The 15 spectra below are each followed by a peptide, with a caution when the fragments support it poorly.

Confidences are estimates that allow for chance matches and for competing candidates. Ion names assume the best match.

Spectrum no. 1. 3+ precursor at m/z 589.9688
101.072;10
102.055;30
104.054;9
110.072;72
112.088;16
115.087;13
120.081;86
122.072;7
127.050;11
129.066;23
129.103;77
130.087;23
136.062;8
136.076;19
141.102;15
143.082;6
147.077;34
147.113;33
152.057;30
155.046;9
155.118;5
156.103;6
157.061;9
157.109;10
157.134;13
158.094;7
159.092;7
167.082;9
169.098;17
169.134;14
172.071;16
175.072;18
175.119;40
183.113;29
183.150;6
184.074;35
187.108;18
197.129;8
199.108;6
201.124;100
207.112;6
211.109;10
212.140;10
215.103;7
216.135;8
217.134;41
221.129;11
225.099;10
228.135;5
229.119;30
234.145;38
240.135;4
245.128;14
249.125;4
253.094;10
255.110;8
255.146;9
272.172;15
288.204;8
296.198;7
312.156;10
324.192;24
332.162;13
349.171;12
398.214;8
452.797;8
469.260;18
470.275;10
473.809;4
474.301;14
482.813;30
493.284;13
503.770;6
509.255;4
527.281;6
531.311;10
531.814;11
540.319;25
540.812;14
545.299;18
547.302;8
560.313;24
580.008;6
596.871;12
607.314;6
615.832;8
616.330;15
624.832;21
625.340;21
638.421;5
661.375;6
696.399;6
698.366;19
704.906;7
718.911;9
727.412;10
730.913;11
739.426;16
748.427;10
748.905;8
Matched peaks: 175.119: y1 | 272.172: y2 | 638.421: y5 | 482.813: y8++ | 540.319: y9++ | 596.871: y10++ | 175.072: b2 | 157.109: y1-H2O | 158.094: y1-NH3 | 255.146: y2-NH3 | 474.301: y8-NH3++ | 531.814: y9-NH3++ | 704.906: y12-H3PO4++ | 748.427: y13-H3PO4++ | 157.061: b2-H2O | 147.077: a2 | 112.088: immonium R-NH3 | 120.081: immonium F
Ranked matches:
1) SSSS[Phospho]FIDIGRPIRPR [favoured]
2) SSS[Phospho]SFIDIGRPIRPR [outside chance]
Species: Neurospora crassa
Measured neutral mass: 1766.885 Da

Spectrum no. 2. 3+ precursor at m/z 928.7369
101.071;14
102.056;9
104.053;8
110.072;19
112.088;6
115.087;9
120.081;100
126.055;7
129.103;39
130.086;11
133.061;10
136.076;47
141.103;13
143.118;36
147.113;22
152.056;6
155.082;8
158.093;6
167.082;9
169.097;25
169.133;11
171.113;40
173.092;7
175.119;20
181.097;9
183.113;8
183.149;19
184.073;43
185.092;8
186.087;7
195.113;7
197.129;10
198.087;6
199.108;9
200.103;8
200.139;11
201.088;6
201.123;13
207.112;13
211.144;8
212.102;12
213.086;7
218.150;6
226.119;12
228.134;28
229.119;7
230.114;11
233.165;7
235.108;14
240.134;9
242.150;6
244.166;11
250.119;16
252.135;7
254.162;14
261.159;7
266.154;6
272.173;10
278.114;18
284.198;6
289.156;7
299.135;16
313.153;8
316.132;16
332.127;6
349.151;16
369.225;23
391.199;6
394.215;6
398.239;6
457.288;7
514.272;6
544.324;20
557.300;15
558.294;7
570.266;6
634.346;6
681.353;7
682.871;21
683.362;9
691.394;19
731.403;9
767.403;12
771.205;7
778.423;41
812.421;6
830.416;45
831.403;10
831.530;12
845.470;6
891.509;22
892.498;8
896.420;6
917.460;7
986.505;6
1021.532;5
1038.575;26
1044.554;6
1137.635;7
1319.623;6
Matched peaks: 147.113: y1 | 244.166: y2 | 457.288: y4 | 544.324: y5 | 691.394: y6 | 778.423: y7 | 891.509: y8 | 1038.575: y9 | 1137.635: y10 | 171.113: b2 | 284.198: b3 | 398.239: b4 | 129.103: y1-H2O | 130.086: y1-NH3 | 830.416: b8-H3PO4 | 143.118: a2 | 349.151: NYA internal | 391.199: INY internal | 102.056: immonium E | 112.088: immonium R-NH3 | 120.081: immonium F | 136.076: immonium Y
Ranked matches:
1) AVINYAES[Phospho]SDDDGDDVFLSFSGRPK [uncertain]
2) AVINYAESS[Phospho]DDDGDDVFLSFSGRPK [outside chance]
3) AVINY[Phospho]AESSDDDGDDVFLSFSGRPK [outside chance]
Species: Neurospora crassa
Measured neutral mass: 2783.189 Da

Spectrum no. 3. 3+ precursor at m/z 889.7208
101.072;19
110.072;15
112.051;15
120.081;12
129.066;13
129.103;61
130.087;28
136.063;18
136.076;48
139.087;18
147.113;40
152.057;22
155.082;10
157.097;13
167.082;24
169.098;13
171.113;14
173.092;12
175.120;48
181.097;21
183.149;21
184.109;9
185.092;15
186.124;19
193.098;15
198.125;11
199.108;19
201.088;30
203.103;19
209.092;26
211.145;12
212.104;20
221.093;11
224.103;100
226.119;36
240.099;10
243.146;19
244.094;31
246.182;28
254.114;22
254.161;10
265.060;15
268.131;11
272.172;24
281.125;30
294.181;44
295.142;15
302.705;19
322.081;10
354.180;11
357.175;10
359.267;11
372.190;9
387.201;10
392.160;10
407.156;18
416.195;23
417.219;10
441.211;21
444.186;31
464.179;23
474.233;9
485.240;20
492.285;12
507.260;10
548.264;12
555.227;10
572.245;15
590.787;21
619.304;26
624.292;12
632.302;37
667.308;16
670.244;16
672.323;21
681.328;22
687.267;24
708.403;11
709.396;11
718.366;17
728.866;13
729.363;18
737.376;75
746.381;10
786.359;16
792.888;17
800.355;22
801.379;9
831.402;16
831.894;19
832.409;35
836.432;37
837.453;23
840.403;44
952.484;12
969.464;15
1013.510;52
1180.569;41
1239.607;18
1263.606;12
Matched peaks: 175.120: y1 | 417.219: y3 | 548.264: y4 | 619.304: y5 | 718.366: y6 | 832.409: y7 | 969.464: y8 | 485.240: y8++ | 1180.569: y10 | 590.787: y10++ | 786.359: y13++ | 265.060: b2 | 322.081: b3 | 1263.606: y11-H3PO4 | 632.302: y11-H3PO4++ | 737.376: y13-H3PO4++ | 836.432: y15-H3PO4++ | 167.082: b2-H3PO4 | 224.103: b3-H3PO4 | 281.125: b4-H3PO4 | 444.186: b5-H3PO4 | 572.245: b6-H3PO4 | 687.267: b7-H3PO4 | 800.355: b8-H3PO4 | 212.104: PGG internal | 357.175: QDI internal | 392.160: PIT[Phospho] internal | 407.156: YQD internal | 416.195: NVAM internal | 464.179: GYQD internal | 101.072: immonium Q | 110.072: immonium H | 136.076: immonium Y
Ranked matches:
1) S[Phospho]PGGYQDIPTPIT[Phospho]PNHNVAMNQR [secure]
Explained intensity: 41%
Species: Neurospora crassa
Measured neutral mass: 2666.141 Da

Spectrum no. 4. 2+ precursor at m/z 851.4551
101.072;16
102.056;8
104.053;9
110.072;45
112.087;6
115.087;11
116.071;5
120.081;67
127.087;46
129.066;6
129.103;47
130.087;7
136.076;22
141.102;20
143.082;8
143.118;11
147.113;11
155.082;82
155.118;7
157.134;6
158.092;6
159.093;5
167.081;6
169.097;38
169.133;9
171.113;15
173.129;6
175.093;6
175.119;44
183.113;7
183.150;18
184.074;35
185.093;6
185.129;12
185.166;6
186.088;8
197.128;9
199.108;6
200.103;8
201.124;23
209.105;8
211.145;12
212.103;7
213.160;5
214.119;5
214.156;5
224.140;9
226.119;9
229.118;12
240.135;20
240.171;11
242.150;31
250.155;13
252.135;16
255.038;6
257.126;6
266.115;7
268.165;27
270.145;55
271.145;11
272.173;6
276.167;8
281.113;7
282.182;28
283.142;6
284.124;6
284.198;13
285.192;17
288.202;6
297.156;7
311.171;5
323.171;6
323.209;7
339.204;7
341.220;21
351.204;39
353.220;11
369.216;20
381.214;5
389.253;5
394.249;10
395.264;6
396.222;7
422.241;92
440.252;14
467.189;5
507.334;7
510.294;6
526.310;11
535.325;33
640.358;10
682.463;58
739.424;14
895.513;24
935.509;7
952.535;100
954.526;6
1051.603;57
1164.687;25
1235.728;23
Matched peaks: 175.119: y1 | 276.167: y2 | 389.253: y3 | 526.310: y4 | 640.358: y5 | 739.424: y6 | 895.513: y8 | 952.535: y9 | 1051.603: y10 | 1164.687: y11 | 1235.728: y12 | 255.038: b2 | 467.189: b4 | 158.092: y1-NH3 | 935.509: y9-NH3 | 270.145: b3-H3PO4 | 369.216: b4-H3PO4 | 440.252: b5-H3PO4 | 214.119: VGG internal | 284.198: IVA internal | 341.220: ALVG internal | 110.072: immonium H | 112.087: immonium R-NH3
Ranked matches:
1) S[Phospho]SIVALVGGVVNHLTR [favoured]
2) SS[Phospho]IVALVGGVVNHLTR [outside chance]
Species: Neurospora crassa
Measured neutral mass: 1700.896 Da

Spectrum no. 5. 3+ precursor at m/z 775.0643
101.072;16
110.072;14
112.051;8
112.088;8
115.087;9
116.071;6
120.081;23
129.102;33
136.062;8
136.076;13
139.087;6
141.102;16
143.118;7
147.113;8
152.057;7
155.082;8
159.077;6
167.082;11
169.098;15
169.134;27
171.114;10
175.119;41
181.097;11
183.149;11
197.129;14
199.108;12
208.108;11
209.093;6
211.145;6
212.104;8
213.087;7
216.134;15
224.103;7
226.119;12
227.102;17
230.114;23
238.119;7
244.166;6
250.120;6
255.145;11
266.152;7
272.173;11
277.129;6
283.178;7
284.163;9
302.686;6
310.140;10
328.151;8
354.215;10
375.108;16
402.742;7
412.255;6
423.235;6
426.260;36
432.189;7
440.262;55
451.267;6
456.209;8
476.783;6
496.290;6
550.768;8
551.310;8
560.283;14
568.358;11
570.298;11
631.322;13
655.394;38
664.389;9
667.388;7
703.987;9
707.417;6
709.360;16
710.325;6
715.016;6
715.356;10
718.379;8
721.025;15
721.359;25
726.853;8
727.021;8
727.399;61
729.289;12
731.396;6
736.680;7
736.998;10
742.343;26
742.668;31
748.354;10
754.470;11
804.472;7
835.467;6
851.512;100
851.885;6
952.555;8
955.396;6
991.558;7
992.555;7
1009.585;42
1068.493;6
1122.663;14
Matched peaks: 175.119: y1 | 272.173: y2 | 440.262: y4 | 568.358: y5 | 655.394: y6 | 754.470: y7 | 851.512: y8 | 426.260: y8++ | 952.555: y9 | 476.783: y9++ | 1009.585: y10 | 1122.663: y11 | 226.119: b2 | 255.145: y2-NH3 | 423.235: y4-NH3 | 991.558: y10-H2O | 992.555: y10-NH3 | 496.290: y10-H2O++ | 667.388: y13-H2O++ | 208.108: b2-H2O | 209.093: b2-NH3 | 375.108: b3-H2O | 729.289: b7-NH3 | 955.396: b9-NH3 | 101.072: a1 | 266.152: PAP internal | 283.178: PGK internal | 284.163: PVS internal | 310.140: PET-H2O internal | 328.151: PET internal | 354.215: PGKA internal | 412.255: PVSK internal | 451.267: PGKAP internal | 456.209: PETQ internal | 112.088: immonium R-NH3
Ranked matches:
1) QPS[Phospho]PGKAPETQLGTPVSKPAPR [secure]
Explained intensity: 43%
Species: Neurospora crassa
Measured neutral mass: 2322.171 Da

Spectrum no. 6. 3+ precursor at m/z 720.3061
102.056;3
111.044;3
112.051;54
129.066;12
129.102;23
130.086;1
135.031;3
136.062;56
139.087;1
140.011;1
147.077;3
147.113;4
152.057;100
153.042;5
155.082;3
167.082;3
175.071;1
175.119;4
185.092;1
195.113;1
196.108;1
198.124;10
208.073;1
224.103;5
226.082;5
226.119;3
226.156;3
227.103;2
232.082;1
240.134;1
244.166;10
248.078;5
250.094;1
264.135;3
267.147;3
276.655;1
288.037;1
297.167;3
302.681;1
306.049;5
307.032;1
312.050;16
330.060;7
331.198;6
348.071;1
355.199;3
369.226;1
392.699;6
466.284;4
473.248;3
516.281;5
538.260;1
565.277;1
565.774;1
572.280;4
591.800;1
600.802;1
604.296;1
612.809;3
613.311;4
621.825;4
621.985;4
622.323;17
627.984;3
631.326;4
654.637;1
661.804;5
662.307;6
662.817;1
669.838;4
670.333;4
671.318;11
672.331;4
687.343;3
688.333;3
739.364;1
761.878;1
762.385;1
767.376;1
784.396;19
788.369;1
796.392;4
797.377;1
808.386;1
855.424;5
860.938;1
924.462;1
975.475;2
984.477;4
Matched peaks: 147.113: y1 | 244.166: y2 | 331.198: y3 | 516.281: y6 | 687.343: y8 | 784.396: y9 | 392.699: y9++ | 984.477: y11 | 669.838: y14++ | 761.878: y16++ | 175.071: b2 | 129.102: y1-H2O | 130.086: y1-NH3 | 226.156: y2-H2O | 767.376: y9-NH3 | 796.392: y17-H3PO4++ | 147.077: a2 | 102.056: immonium E | 762.385: y16++ isotope
Ranked matches:
1) SSS[Phospho]KS[Phospho]PSPEKEAPGNGGASPK [uncertain]
2) S[Phospho]SSKS[Phospho]PSPEKEAPGNGGASPK [outside chance]
3) SS[Phospho]SKS[Phospho]PSPEKEAPGNGGASPK [outside chance]
Measured neutral mass: 2157.896 Da

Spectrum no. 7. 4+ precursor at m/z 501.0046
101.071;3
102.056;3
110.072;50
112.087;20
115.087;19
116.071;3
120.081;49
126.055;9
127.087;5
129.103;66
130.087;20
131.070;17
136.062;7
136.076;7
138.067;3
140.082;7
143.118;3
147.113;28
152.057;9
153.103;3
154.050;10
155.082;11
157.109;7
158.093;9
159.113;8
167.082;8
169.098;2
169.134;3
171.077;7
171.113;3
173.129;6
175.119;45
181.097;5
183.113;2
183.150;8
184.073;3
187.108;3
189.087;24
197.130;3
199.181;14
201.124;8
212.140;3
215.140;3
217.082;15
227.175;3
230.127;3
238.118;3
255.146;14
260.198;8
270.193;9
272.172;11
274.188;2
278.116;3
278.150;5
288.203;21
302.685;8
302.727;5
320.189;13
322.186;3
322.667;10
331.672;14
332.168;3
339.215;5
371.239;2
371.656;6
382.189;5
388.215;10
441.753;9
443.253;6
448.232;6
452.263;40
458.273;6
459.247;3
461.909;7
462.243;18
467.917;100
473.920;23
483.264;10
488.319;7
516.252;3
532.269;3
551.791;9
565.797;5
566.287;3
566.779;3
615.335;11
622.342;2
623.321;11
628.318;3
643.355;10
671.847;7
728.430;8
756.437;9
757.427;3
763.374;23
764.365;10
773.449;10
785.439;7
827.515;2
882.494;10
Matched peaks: 175.119: y1 | 322.186: y2 | 459.247: y3 | 230.127: y3++ | 615.335: y5 | 785.439: y7 | 882.494: y8 | 441.753: y8++ | 217.082: b2 | 157.109: y1-H2O | 158.093: y1-NH3 | 483.264: y9-H2O++ | 763.374: b16-NH3++ | 189.087: a2 | 102.056: immonium E | 110.072: immonium H | 112.087: immonium R-NH3 | 120.081: immonium F
Ranked matches:
1) SEAGIKT[Phospho]PPGTPGLGVHFR [favoured]
2) SEAGIKTPPGT[Phospho]PGLGVHFR [outside chance]
Species: Neurospora crassa
Measured neutral mass: 1999.989 Da

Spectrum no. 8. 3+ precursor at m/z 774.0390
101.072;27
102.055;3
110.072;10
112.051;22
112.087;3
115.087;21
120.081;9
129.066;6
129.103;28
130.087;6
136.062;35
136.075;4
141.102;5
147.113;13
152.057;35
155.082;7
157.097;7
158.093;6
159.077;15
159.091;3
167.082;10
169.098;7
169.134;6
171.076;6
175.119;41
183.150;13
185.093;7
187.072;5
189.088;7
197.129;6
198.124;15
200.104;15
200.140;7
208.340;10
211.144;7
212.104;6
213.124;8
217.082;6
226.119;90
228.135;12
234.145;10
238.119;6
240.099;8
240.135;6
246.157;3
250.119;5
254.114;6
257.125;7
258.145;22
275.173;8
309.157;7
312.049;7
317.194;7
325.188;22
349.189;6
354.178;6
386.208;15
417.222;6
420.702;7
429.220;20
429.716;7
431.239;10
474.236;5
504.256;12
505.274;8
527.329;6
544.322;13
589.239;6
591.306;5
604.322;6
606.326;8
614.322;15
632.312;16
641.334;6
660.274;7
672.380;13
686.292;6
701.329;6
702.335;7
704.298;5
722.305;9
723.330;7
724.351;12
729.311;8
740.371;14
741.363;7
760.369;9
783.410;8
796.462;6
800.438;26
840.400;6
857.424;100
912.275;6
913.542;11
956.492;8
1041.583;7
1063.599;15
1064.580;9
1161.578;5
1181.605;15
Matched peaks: 175.119: y1 | 246.157: y2 | 317.194: y3 | 431.239: y4 | 544.322: y5 | 672.380: y6 | 800.438: y7 | 1041.583: y9 | 217.082: b2 | 704.298: b12++ | 158.093: y1-NH3 | 783.410: y7-NH3 | 102.055: a1 | 189.088: a2 | 101.072: immonium Q | 112.087: immonium R-NH3
Ranked matches:
1) [Acetyl]-SSPVKT[Phospho]PPM[Oxidation]SEQIQQLNAAR [favoured]
2) [Acetyl]-SSPVKTPPM[Oxidation]S[Phospho]EQIQQLNAAR [outside chance]
3) [Acetyl]-SS[Phospho]PVKTPPM[Oxidation]SEQIQQLNAAR [outside chance]
Species: Neurospora crassa
Measured neutral mass: 2319.095 Da

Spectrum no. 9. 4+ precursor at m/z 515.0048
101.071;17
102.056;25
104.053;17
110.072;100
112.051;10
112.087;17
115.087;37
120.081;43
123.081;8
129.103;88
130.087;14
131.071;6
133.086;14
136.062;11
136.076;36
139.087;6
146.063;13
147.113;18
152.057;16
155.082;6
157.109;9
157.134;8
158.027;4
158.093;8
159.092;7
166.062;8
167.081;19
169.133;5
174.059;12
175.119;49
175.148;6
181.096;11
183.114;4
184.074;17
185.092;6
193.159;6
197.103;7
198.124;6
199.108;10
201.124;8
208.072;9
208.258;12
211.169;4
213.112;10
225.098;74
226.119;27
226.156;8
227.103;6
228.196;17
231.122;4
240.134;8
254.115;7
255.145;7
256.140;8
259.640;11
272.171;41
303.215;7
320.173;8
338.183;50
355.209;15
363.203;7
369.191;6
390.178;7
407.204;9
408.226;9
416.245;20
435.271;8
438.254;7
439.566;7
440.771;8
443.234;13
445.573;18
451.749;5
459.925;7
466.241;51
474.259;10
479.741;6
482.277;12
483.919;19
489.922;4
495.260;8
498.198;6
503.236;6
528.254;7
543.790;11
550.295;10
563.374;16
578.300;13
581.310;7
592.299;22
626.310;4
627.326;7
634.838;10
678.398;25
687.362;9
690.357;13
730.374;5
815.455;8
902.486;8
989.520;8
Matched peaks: no ion series assigned
Ranked matches: not identified
Measured neutral mass: 2055.990 Da

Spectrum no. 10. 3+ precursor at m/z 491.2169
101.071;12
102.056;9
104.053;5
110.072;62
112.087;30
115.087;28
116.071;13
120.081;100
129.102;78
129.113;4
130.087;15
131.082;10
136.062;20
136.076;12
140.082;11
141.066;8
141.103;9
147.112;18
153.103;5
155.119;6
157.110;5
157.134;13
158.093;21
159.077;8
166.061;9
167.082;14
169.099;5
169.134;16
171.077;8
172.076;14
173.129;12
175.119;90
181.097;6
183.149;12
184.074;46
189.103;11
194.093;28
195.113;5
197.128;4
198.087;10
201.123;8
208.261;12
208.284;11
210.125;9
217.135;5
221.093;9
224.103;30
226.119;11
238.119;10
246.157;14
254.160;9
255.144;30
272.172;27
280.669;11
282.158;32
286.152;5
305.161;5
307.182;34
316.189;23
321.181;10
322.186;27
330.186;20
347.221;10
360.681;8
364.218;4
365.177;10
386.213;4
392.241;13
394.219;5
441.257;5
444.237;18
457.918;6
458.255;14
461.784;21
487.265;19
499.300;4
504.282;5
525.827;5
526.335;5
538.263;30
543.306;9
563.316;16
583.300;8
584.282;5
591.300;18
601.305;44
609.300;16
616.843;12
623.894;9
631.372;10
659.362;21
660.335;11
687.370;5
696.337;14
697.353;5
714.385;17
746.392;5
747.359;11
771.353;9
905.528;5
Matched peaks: 175.119: y1 | 322.186: y2 | 226.119: y3++ | 538.263: y4 | 609.300: y5 | 696.337: y6 | 157.110: y1-H2O | 158.093: y1-NH3 | 305.161: y2-NH3 | 444.237: b4-H3PO4 | 591.300: b5-H3PO4 | 129.113: a1 | 347.221: a3 | 102.056: immonium E | 112.087: immonium R-NH3 | 120.081: immonium F
Ranked matches:
1) RAFS[Phospho]FSSASEFR [probable]
Explained intensity: 26%
Species: Neurospora crassa
Measured neutral mass: 1470.629 Da

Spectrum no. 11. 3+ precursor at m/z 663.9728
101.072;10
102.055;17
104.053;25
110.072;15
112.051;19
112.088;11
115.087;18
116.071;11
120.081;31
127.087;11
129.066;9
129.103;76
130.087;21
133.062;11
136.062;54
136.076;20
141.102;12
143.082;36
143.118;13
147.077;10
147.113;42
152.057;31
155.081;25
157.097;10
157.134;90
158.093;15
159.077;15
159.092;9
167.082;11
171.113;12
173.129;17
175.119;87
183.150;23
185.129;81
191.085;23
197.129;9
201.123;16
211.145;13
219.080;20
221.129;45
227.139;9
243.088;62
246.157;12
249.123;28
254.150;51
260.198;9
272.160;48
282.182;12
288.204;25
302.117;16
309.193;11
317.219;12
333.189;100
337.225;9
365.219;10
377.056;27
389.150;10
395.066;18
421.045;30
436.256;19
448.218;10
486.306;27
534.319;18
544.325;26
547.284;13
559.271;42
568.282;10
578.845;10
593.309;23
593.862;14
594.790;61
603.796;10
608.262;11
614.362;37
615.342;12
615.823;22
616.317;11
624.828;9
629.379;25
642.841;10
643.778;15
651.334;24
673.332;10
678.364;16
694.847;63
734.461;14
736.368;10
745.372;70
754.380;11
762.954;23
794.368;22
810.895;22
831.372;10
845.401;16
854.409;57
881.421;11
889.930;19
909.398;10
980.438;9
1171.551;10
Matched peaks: 175.119: y1 | 246.157: y2 | 333.189: y3 | 448.218: y4 | 547.284: y5 | 608.262: y12++ | 643.778: y13++ | 794.368: y16++ | 185.129: b2 | 272.160: b3 | 158.093: y1-NH3 | 673.332: y7-H3PO4 | 909.398: y8-H2O | 559.271: y12-H3PO4++ | 594.790: y13-H3PO4++ | 651.334: y14-H3PO4++ | 694.847: y15-H3PO4++ | 745.372: y16-H3PO4++ | 810.895: y17-H3PO4++ | 854.409: y18-H3PO4++ | 889.930: y19-H3PO4++ | 254.150: b3-H2O | 157.134: a2 | 101.072: AG-CO internal | 129.066: AG internal | 159.077: AS internal | 173.129: SL-CO internal | 191.085: SM-CO internal | 201.123: SL internal | 219.080: SM internal | 104.053: immonium M | 112.088: immonium R-NH3
Ranked matches:
1) LASMTSLAGSGSRGS[Phospho]VDSAR [uncertain]
2) LASMTSLAGS[Phospho]GSRGSVDSAR [outside chance]
3) LASMTSLAGSGS[Phospho]RGSVDSAR [outside chance]
Species: Neurospora crassa
Measured neutral mass: 1988.897 Da

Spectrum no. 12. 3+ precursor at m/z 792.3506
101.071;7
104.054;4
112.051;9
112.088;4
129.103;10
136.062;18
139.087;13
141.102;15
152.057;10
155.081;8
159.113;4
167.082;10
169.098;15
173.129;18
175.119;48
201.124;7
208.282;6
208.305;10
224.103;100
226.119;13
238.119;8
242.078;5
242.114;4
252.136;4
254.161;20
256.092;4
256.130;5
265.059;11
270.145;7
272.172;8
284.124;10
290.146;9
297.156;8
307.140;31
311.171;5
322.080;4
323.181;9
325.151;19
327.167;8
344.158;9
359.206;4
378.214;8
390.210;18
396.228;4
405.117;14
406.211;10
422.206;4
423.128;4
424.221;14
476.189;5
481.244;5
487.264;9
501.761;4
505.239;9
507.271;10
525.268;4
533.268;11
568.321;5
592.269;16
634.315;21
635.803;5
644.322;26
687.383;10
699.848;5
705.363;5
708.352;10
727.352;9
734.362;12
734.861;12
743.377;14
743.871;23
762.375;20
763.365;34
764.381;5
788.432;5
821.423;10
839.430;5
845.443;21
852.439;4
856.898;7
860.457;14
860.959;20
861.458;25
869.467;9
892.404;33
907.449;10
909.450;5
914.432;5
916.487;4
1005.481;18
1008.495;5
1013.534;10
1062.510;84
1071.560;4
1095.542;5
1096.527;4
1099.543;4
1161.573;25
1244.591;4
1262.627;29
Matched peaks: 175.119: y1 | 907.449: y8 | 1008.495: y9 | 344.158: b3 | 101.071: a1 | 112.088: immonium R-NH3
Ranked matches:
1) QNTLDGQVDGT[Phospho]ASTSTNSIETR [outside chance]
2) QNT[Phospho]LDGQVDGTASTSTNSIETR [outside chance]
3) QNTLDGQVDGTAS[Phospho]TSTNSIETR [outside chance]
Measured neutral mass: 2374.030 Da

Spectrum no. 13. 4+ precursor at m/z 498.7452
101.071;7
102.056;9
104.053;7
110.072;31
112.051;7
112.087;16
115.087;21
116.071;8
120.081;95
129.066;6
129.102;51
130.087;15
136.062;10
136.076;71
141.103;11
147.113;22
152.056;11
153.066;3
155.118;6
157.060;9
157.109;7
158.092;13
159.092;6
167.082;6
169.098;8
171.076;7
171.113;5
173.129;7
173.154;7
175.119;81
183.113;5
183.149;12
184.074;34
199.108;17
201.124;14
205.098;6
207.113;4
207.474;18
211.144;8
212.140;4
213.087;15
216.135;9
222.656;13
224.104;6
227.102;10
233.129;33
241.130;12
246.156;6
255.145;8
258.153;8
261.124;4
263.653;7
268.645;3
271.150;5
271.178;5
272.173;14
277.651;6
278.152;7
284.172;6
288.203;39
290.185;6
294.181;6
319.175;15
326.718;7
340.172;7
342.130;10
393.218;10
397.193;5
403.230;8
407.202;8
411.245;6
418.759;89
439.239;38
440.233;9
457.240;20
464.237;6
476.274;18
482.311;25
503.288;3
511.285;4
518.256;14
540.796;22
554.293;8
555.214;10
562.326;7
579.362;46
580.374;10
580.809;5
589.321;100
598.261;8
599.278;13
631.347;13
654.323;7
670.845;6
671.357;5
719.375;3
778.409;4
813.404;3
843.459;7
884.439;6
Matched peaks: 175.119: y1 | 288.203: y2 | 482.311: y4 | 579.362: y5 | 290.185: y5++ | 418.759: y7++ | 476.274: y8++ | 540.796: y9++ | 589.321: y10++ | 393.218: y10+++ | 670.845: y11++ | 719.375: y12++ | 216.135: b2 | 555.214: b5 | 157.109: y1-H2O | 158.092: y1-NH3 | 271.178: y2-NH3 | 580.809: y10-NH3++ | 199.108: b2-NH3 | 457.240: b5-H3PO4 | 554.293: b6-H3PO4 | 277.651: b6-H3PO4++ | 141.103: AP-CO internal | 169.098: AP internal | 183.149: PL-CO internal | 211.144: PL internal | 227.102: PE internal | 233.129: PY-CO internal | 261.124: PY internal | 342.130: PED internal | 599.278: PEDTR internal | 102.056: immonium E | 112.087: immonium R-NH3 | 136.076: immonium Y
Ranked matches:
1) SKS[Phospho]TAPYPEDTRPPPLR [favoured]
2) SKST[Phospho]APYPEDTRPPPLR [outside chance]
Species: Neurospora crassa
Measured neutral mass: 1990.952 Da

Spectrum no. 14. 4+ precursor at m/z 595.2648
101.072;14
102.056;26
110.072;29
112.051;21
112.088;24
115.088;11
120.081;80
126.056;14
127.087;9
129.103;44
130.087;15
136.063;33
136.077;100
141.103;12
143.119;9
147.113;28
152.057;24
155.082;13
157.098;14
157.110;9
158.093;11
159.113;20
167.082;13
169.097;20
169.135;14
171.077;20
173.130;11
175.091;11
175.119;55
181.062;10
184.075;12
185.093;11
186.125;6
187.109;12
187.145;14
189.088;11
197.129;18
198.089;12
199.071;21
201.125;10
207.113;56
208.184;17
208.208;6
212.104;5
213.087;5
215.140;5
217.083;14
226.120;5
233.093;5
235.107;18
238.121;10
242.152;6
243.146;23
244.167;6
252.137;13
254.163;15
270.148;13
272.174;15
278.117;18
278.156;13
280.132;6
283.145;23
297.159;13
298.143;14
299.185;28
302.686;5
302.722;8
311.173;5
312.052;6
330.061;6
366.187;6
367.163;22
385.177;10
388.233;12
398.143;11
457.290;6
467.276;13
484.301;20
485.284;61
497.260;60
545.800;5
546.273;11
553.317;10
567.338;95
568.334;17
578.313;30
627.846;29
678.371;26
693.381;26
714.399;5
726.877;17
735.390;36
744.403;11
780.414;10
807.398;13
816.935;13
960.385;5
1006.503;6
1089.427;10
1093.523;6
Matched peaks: 497.260: y5 | 693.381: y7 | 780.414: y8 | 217.083: b2 | 366.187: y3-NH3 | 744.403: y15-H3PO4++ | 199.071: b2-H2O | 298.143: b3-H2O | 385.177: b4-H3PO4 | 1089.427: b9-H3PO4 | 102.056: a1 | 189.088: a2 | 311.173: PVGG internal | 110.072: immonium H | 112.088: immonium R-NH3 | 120.081: immonium F | 136.077: immonium Y
Ranked matches:
1) ESVS[Phospho]FYNT[Phospho]VSRPASPVGGHRA [outside chance]
2) ESVSFY[Phospho]NT[Phospho]VSRPASPVGGHRA [outside chance]
3) ESVS[Phospho]FY[Phospho]NTVSRPASPVGGHRA [outside chance]
4) ESVS[Phospho]FYNTVS[Phospho]RPASPVGGHRA [outside chance]
Measured neutral mass: 2377.030 Da

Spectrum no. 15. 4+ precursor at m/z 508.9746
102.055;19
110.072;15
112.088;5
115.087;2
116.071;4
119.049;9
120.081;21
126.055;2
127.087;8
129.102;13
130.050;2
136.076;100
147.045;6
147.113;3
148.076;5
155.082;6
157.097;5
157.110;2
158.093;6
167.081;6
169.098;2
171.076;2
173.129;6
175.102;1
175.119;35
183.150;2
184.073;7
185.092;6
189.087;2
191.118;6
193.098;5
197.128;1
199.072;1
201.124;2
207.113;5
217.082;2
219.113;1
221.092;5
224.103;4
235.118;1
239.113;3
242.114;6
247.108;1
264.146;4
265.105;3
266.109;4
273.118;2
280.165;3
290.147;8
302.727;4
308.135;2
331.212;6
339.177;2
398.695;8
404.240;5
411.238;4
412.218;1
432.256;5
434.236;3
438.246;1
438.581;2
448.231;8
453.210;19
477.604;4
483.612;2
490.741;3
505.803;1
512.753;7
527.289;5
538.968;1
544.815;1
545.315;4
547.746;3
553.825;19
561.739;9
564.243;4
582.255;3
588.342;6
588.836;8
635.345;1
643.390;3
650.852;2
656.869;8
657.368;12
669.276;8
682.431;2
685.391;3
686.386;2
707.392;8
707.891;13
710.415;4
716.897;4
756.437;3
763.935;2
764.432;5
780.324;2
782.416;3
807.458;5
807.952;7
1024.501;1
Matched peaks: 175.119: y1 | 290.147: y2 | 453.210: y3 | 582.255: y4 | 669.276: y5 | 219.113: b2 | 561.739: b9++ | 157.110: y1-H2O | 158.093: y1-NH3 | 273.118: y2-NH3 | 564.243: y4-H2O | 780.324: y6-H2O | 398.695: b7-H3PO4++ | 448.231: b8-H3PO4++ | 1024.501: b9-H3PO4 | 512.753: b9-H3PO4++ | 191.118: a2 | 189.087: ES-CO internal | 199.072: ES-H2O internal | 217.082: ES internal | 102.055: immonium E | 110.072: immonium H | 112.088: immonium R-NH3 | 120.081: immonium F | 136.076: immonium Y
Ranked matches:
1) AFNHRTS[Phospho]VEIESEYDR [favoured]
2) AFNHRT[Phospho]SVEIESEYDR [outside chance]
Species: Neurospora crassa
Measured neutral mass: 2031.869 Da

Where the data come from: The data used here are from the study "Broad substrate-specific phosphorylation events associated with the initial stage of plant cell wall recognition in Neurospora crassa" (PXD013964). Taxon: Neurospora crassa. For digestion, trypsin was used. MS used: Q Exactive.